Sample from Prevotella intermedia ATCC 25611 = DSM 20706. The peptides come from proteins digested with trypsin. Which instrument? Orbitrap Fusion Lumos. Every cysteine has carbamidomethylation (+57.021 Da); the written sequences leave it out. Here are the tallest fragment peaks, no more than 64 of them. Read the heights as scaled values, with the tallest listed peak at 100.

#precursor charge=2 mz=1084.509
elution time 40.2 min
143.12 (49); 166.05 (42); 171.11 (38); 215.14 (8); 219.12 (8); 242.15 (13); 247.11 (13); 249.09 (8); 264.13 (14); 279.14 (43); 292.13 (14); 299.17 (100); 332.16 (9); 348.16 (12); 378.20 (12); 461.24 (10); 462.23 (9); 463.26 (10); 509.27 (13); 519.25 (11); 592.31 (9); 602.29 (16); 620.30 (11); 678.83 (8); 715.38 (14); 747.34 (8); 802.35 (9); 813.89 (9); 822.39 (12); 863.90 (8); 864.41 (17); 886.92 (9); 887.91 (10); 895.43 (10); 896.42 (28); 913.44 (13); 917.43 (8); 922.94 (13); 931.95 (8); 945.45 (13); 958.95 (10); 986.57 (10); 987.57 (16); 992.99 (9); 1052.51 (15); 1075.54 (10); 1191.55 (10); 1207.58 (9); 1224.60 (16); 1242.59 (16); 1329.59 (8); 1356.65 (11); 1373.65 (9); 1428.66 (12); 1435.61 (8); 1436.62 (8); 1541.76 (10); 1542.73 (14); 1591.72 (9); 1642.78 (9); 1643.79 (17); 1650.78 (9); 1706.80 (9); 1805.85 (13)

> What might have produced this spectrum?
GIQYGTIEDKHNWTM(+15.99)VIM(+15.99)
Reliability: 99%
Competing matches: none

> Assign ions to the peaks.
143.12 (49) a2; 166.05 (42) y1; 171.11 (38) b2; 215.14 (8) y2-CH4SO; 219.12 (8) internal M(+15.99)V-CO; 242.15 (13) internal IQ; 247.11 (13) internal M(+15.99)V; 249.09 (8) internal TM(+15.99); 264.13 (14) internal QY-CO; 279.14 (43) y2; 292.13 (14) internal QY; 299.17 (100) b3; 332.16 (9) ?; 348.16 (12) internal TM(+15.99)V; 378.20 (12) y3; 461.24 (10) y4-CH4SO; 462.23 (9) b4; 463.26 (10) ?; 509.27 (13) ?; 519.25 (11) b5; 592.31 (9) a6; 602.29 (16) b6-H2O; 620.30 (11) b6; 678.83 (8) b12 2+; 715.38 (14) b7-H2O; 747.34 (8) ?; 802.35 (9) ?; 813.89 (9) b14-NH3 2+; 822.39 (12) b14 2+; 863.90 (8) ?; 864.41 (17) ?; 886.92 (9) ?; 887.91 (10) ?; 895.43 (10) ?; 896.42 (28) ?; 913.44 (13) ?; 917.43 (8) ?; 922.94 (13) ?; 931.95 (8) ?; 945.45 (13) b16 2+; 958.95 (10) ?; 986.57 (10) ?; 987.57 (16) ?; 992.99 (9) b17-H2O 2+; 1052.51 (15) precursor-CH4SO 2+; 1075.54 (10) ?; 1191.55 (10) y9; 1207.58 (9) ?; 1224.60 (16) b11-H2O; 1242.59 (16) b11; 1329.59 (8) ?; 1356.65 (11) b12; 1373.65 (9) ?; 1428.66 (12) ?; 1435.61 (8) y11; 1436.62 (8) y11 13C; 1541.76 (10) ?; 1542.73 (14) b13; 1591.72 (9) ?; 1642.78 (9) y14-CH4SO; 1643.79 (17) b14; 1650.78 (9) ?; 1706.80 (9) y14; 1805.85 (13) y15-CH4SO

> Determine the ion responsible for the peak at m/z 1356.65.
The peak at m/z 1356.65 is assigned to b12, which represents the first 12 residues (GIQYGTIEDKHN), charge 1+.

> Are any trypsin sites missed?
1 in total, after K10.